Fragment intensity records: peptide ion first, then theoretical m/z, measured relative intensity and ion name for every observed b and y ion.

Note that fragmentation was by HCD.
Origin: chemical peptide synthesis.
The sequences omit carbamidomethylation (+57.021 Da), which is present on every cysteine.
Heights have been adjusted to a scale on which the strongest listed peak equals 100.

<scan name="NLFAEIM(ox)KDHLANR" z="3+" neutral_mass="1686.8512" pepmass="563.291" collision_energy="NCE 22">
<mz>175.119 228.134 289.162 305.675 360.199 375.203 427.236 446.240 473.283 482.252 500.753 557.295 575.282 608.295 610.342 621.817 657.335 664.837 700.356 725.369 730.869 787.411 1078.524</mz>
<ab>1 19 1 1 2 9 1 2 2 1 2 15 1 2 1 9 40 1 1 1 100 2 1</ab>
<assignment>"y1" "b2" "y2" "y5++" "y3" "b3" "y7++" "b4" "y4" "b8++" "y8++" "y9++" "b5" "b10++" "y5" "y10++" "y11++" "b11++" "b12++" "y6" "y12++" "y13++" "b9"</assignment>
</scan>

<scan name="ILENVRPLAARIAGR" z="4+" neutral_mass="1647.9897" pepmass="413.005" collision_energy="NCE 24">
<mz>175.119 215.138 227.175 308.863 356.218 357.722 360.896 363.219 393.919 416.262 431.934 462.791 470.261 474.948 512.642 569.329</mz>
<ab>1 1 4 1 1 1 1 1 1 1 5 2 1 95 100 1</ab>
<assignment>"y1" "y6+++" "b2" "y9+++" "b3" "y7++" "y10+++" "b6++" "y11+++" "y4" "y12+++" "y9++" "b4" "y13+++" "y14+++" "b5"</assignment>
</scan>

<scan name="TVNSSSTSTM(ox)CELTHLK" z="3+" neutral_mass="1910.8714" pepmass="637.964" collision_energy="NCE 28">
<mz>147.113 201.123 260.197 315.166 397.256 498.303 574.776 618.292 668.815 712.331 755.847 799.363 856.385 900.461 1047.496 1148.544 1235.576</mz>
<ab>21 58 8 7 12 13 5 6 5 16 36 28 100 27 6 6 12</ab>
<assignment>"y1" "b2" "y2" "b3" "y3" "y4" "y9++" "y10++" "y11++" "y12++" "y13++" "y14++" "y15++" "y7" "y8" "y9" "y10"</assignment>
</scan>

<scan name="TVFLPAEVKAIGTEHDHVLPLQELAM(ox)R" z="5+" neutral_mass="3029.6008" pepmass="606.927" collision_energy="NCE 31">
<mz>175.119 197.099 201.123 253.641 322.154 348.192 382.192 393.191 461.276 487.260 506.276 543.802 615.988 635.318 649.011 661.866 686.705 719.380 763.377 787.909 801.421 825.100 842.451 852.430 857.451 876.461 923.478 931.465 973.013 973.514 988.007 1023.525 1029.555 1086.598 1087.573 1201.628</mz>
<ab>9 3 100 8 11 41 7 59 7 28 48 3 3 69 2 2 5 2 32 2 3 2 2 5 26 4 4 4 3 17 2 4 6 3 3 2</ab>
<assignment>"y1" "y3++" "b2" "y4++" "y2" "b3" "y6++" "y3" "b4" "y8++" "y4" "y9++" "b17+++" "y5" "b18+++" "y11++" "b19+++" "y12++" "y6" "y13++" "y21+++" "y22+++" "b23+++" "y14++" "y23+++" "y7" "b17++" "y16++" "b18++" "y8" "y17++" "y18++" "b19++" "y9" "y19++" "y21++"</assignment>
</scan>

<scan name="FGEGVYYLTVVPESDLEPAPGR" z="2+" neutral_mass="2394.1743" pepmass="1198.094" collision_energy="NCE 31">
<mz>175.119 205.097 329.193 334.140 391.161 490.230 497.283 584.286 626.326 653.293 739.410 816.356 854.437 929.440 941.469 1030.488 1070.511 1129.556 1167.564 1228.625 1266.632 1365.701 1466.749 1579.833 1742.896 1905.959</mz>
<ab>2 2 8 4 6 5 27 1 4 6 17 4 2 3 7 2 2 2 100 1 52 19 35 17 11 7</ab>
<assignment>"y1" "b2" "y3" "b3" "b4" "b5" "y5" "y11++" "y6" "b6" "y7" "b7" "y8" "b8" "y9" "b9" "y10" "b10" "y11" "b11" "y12" "y13" "y14" "y15" "y16" "y17"</assignment>
</scan>